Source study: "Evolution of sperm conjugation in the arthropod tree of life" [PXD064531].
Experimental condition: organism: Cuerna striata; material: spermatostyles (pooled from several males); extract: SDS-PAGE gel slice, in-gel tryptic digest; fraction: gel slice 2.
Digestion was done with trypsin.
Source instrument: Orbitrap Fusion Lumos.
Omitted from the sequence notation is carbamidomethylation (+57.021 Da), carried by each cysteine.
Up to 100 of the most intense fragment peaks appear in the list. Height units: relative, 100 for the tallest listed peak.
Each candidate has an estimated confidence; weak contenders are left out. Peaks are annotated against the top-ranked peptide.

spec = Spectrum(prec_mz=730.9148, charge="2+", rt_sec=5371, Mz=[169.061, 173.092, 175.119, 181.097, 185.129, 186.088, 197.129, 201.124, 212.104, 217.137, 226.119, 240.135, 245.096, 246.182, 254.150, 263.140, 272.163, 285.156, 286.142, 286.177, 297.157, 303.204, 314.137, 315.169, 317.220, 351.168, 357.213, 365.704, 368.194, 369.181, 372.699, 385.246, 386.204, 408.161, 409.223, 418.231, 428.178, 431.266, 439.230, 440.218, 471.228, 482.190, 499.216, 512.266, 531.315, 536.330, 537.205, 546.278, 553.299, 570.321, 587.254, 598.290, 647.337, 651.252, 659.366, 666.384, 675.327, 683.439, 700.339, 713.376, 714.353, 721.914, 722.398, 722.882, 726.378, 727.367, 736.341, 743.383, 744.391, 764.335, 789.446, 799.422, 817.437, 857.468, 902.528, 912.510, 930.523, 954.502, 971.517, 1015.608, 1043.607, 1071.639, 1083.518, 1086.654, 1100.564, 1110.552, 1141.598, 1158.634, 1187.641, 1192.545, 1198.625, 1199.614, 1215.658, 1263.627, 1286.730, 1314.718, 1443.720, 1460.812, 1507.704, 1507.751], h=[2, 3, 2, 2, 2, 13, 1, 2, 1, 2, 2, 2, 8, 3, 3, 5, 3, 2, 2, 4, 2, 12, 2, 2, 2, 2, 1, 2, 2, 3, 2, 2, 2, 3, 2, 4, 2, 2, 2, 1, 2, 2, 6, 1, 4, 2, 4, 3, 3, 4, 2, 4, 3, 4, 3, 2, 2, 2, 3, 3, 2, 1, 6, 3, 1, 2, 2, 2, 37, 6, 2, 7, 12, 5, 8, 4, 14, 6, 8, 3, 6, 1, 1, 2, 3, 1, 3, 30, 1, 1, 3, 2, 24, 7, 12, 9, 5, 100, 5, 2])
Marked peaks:
mz,ion
246.182,y2
303.204,y3
418.231,y4
531.315,y5
546.278,b4
659.366,b5
365.704,b6++
817.437,b7
409.223,b7++
930.523,b8
1043.607,b9
1158.634,b10
1215.658,b11
1314.718,b12
286.177,y3-NH3
357.213,y7-H2O++
1286.730,y12-H2O
713.376,b6-NH3
799.422,b7-H2O
912.510,b8-H2O
1141.598,b10-NH3
1198.625,b11-NH3
902.528,a8
1015.608,a9
721.914,p-H2O++
722.398,p-NH3++
254.150,LAS-H2O internal
272.163,LAS internal
286.142,LDG internal
385.246,LASI internal
Top hit: RNFQLASILDGVK
Conf.: confident, 99%
Modified residues: none; Formula: C65H109N19O19; Theoretical neutral mass: 1459.8147 Da; Mass error: +0.2 ppm; Matched intensity: 37%; Neutral mass: 1459.815 Da; Order taken from the database: R1-Q4
Likely co-fragmented peptide: ANVTALLPM(+15.99)YENLPSENAVK (3+), giving b2 186.088, b3 285.156, y3 317.220, b4 386.204, y4 431.266, y6 647.337, y7 744.391, y9 971.517, y10 1100.564, y11 1263.627